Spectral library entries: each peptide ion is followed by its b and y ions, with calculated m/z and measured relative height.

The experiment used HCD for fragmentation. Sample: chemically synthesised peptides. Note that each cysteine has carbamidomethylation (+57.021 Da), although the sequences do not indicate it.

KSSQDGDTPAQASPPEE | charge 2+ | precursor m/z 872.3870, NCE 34
m=148.060 h=37 (y1); m=216.134 h=45 (b2); m=277.103 h=147 (y2); m=303.166 h=34 (b3); m=374.156 h=2771 (y3); m=410.178 h=21 (b8++)
m=431.225 h=53 (b4); m=458.704 h=42 (b9++); m=471.209 h=9999 (y4); m=494.223 h=64 (b10++); m=546.252 h=352 (b5); m=558.241 h=475 (y5)
m=558.252 h=475 (b11++); m=593.770 h=55 (b12++); m=603.273 h=63 (b6); m=629.278 h=22 (y6); m=718.300 h=424 (b7); m=757.336 h=30 (y7)
m=819.348 h=589 (b8); m=916.401 h=33 (b9); m=925.426 h=61 (y9); m=987.438 h=279 (b10); m=1115.496 h=172 (b11); m=1186.533 h=173 (b12)
m=1273.566 h=528 (b13)

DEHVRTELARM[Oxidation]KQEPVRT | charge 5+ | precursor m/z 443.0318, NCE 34
m=120.066 h=271 (y1); m=236.648 h=2242 (y4++); m=245.077 h=530 (b2); m=276.167 h=1542 (y2); m=319.156 h=297 (b5++); m=365.198 h=163 (y6++)
m=369.680 h=74 (b6++); m=375.235 h=2251 (y3); m=382.136 h=768 (b3); m=403.211 h=583 (b10+++); m=411.224 h=358 (y10+++); m=429.246 h=608 (y7++)
m=434.201 h=499 (b7++); m=448.919 h=71 (y11+++); m=452.223 h=358 (b11+++); m=472.288 h=9999 (y4); m=481.204 h=110 (b4); m=490.743 h=287 (b8++)
m=494.921 h=445 (b12+++); m=526.262 h=277 (b9++); m=537.607 h=394 (b13+++); m=577.649 h=106 (y14+++); m=601.330 h=742 (y5); m=610.672 h=151 (y15+++)
m=729.389 h=107 (y6); m=741.878 h=115 (b12++)

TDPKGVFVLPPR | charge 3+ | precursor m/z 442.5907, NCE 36
m=175.119 h=7231 (y1); m=185.116 h=969 (y3++); m=217.082 h=1080 (b2); m=272.172 h=2588 (y2); m=369.224 h=9999 (y3); m=442.230 h=1932 (b4)
m=482.309 h=4123 (y4); m=581.377 h=1363 (y5); m=598.320 h=770 (b6); m=728.445 h=784 (y6); m=745.388 h=1532 (b7); m=844.456 h=506 (b8)
m=884.535 h=1110 (y8)

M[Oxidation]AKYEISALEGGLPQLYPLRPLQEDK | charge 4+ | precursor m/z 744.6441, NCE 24
m=147.113 h=234 (y1); m=219.080 h=117 (b2); m=262.140 h=196 (y2); m=347.175 h=69 (b3); m=376.686 h=118 (b6++); m=420.202 h=511 (b7++)
m=455.721 h=1618 (b8++); m=512.263 h=1686 (b9++); m=532.963 h=2629 (y13+++); m=548.311 h=226 (y9++); m=570.658 h=165 (y14+++); m=576.784 h=1272 (b10++)
m=605.295 h=1036 (b11++); m=629.843 h=317 (y10++); m=633.805 h=1528 (b12++); m=639.281 h=364 (b5); m=651.686 h=227 (y17+++); m=686.385 h=368 (y11++)
m=689.381 h=303 (y18+++); m=690.347 h=304 (b13++); m=729.378 h=439 (y6); m=750.414 h=240 (y12++); m=752.365 h=751 (b6); m=798.941 h=9999 (y13++)
m=839.397 h=585 (b7); m=855.483 h=565 (y14++); m=859.445 h=103 (b16++); m=883.994 h=1772 (y15++); m=885.479 h=250 (y7); m=910.434 h=3293 (b8)
m=912.504 h=6318 (y16++); m=977.026 h=3806 (y17++); m=1023.518 h=581 (b9); m=1033.568 h=526 (y18++); m=1069.086 h=136 (y19++); m=1095.616 h=443 (y9)
m=1258.679 h=200 (y10); m=1266.604 h=417 (b12); m=1371.763 h=144 (y11); m=1379.688 h=171 (b13)

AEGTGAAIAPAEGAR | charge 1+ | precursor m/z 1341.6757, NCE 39
m=175.119 h=8319 (y1); m=201.087 h=1637 (b2); m=246.156 h=1048 (y2); m=258.108 h=2622 (b3); m=303.178 h=9999 (y3); m=359.156 h=624 (b4)
m=416.178 h=1034 (b5); m=432.220 h=1258 (y4); m=487.215 h=2433 (b6); m=503.257 h=620 (y5); m=558.252 h=2585 (b7); m=600.310 h=5185 (y6)
m=671.336 h=3320 (b8); m=671.347 h=3320 (y7); m=742.373 h=366 (b9); m=784.431 h=853 (y8); m=855.468 h=823 (y9); m=926.505 h=548 (y10)
m=983.527 h=949 (y11); m=1141.596 h=3352 (y13)